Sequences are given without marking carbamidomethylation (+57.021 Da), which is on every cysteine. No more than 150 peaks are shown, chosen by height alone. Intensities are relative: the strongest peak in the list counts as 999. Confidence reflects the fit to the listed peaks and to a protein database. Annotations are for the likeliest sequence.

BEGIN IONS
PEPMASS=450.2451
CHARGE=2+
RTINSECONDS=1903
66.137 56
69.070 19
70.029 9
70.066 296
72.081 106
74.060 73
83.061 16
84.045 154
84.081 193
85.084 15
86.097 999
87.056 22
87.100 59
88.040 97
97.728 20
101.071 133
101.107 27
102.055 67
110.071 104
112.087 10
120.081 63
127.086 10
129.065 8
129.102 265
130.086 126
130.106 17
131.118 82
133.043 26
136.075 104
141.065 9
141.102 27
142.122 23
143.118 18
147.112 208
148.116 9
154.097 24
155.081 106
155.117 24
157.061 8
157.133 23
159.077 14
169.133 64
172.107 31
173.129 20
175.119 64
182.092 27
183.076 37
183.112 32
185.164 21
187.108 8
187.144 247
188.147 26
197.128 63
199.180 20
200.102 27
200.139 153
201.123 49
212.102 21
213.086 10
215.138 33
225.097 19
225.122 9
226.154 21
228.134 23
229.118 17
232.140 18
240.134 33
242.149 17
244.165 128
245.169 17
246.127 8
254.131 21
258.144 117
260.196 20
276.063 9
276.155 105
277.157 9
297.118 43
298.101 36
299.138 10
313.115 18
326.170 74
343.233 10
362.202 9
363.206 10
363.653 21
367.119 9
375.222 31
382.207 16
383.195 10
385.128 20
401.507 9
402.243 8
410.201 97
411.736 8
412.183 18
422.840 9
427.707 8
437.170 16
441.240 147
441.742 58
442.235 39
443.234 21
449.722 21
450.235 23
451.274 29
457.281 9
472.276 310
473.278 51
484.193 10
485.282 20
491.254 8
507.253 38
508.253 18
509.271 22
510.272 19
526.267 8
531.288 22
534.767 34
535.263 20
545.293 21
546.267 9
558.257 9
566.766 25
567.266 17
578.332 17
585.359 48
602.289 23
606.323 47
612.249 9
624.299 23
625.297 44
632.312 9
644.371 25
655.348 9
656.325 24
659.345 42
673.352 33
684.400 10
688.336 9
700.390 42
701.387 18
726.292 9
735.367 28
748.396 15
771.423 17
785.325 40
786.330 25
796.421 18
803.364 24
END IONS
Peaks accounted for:
70.066 → immonium P
72.081 → immonium V
84.045 → immonium E-H2O
84.081 → immonium K-NH3
85.084 → immonium K-NH3 isotope
86.097 → immonium L/I
87.100 → immonium L/I isotope
88.040 → immonium D
101.071 → a1
101.107 → immonium K
102.055 → immonium E
129.102 → y1-H2O
130.086 → y1-NH3
130.106 → y1-H2O isotope
147.112 → y1
148.116 → y1 isotope
169.133 → PV-CO internal
172.107 → a2
182.092 → b2-H2O
183.076 → b2-NH3
197.128 → PV internal
200.102 → b2
201.123 → DL-CO internal
229.118 → DL internal
258.144 → y2-H2O
276.155 → y2
277.157 → y2 isotope
297.118 → b3-H2O
298.101 → b3-NH3
326.170 → DLP internal
375.222 → y3
410.201 → b4-H2O
441.240 → precursor-H2O 2+
441.742 → precursor-H2O 2+ isotope
472.276 → y4
473.278 → y4 isotope
507.253 → b5-H2O
508.253 → b5-H2O isotope
585.359 → y5
606.323 → b6-H2O
700.390 → y6
701.387 → y6 isotope
735.367 → b7-H2O
771.423 → y7
Best hit: QADLPVEK, probability 0.99
Elemental formula: C39H66N10O14; Calculated monoisotopic mass: 898.4760 Da; Error: -0.4 ppm; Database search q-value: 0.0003; Species: Mus musculus; Residues whose order the peaks leave open: none

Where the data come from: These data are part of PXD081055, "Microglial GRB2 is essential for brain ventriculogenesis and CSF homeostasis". This one is from Mus musculus. Recorded for this sample: material: whole brain; genotype: wild type (Grb2 fl/fl control). Digestion: trypsin. The instrument in this experiment was Q Exactive Plus; ions were fragmented by HCD.